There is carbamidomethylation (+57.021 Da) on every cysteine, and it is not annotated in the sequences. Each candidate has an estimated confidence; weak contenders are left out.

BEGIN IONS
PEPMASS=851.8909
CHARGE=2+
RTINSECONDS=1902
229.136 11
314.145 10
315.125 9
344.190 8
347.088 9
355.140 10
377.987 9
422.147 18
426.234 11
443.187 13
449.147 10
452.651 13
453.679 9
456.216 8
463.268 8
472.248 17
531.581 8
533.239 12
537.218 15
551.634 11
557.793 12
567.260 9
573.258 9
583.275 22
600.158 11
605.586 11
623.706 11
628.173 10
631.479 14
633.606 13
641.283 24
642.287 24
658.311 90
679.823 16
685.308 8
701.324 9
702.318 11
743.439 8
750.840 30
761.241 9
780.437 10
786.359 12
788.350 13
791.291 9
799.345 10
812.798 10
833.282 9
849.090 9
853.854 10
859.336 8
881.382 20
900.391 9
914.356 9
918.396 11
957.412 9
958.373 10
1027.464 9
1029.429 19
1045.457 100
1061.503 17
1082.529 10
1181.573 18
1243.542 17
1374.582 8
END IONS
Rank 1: LGPSAM[Oxidation]QSEQPTQQQG (highly likely, 90%)
Monoisotopic mass: 1701.7628 Da; Mass error: +2.6 ppm; Intensity explained: 38%; Cleavages seen: 7 of 15; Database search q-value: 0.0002; From protein: Cytochrome bd-II ubiquinol oxidase subunit 1 (appC, P26459); Residues the ladder does not order: L1-A5, P11-T12, Q13-G16
Peak annotations: b_10 = 1045.457, y_6 = 658.311, y_6-NH3 = 641.283, internal-PTQQQ = 583.275, b_12 = 1243.542, y_4-NH3 = 443.187, b_8 = 788.350, y_7 = 786.359, b_5 = 426.234, y_3-H2O = 314.145, b_6 = 573.258, b_9-NH3 = 900.391, b_10-H2O = 1027.464, b_7 = 701.324, y_3-NH3 = 315.125

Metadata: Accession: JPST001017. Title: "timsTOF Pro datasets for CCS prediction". The sample comes from Escherichia coli. Protease for the digest: trypsin. The mass spectrometer used for acquisition was timsTOF Pro.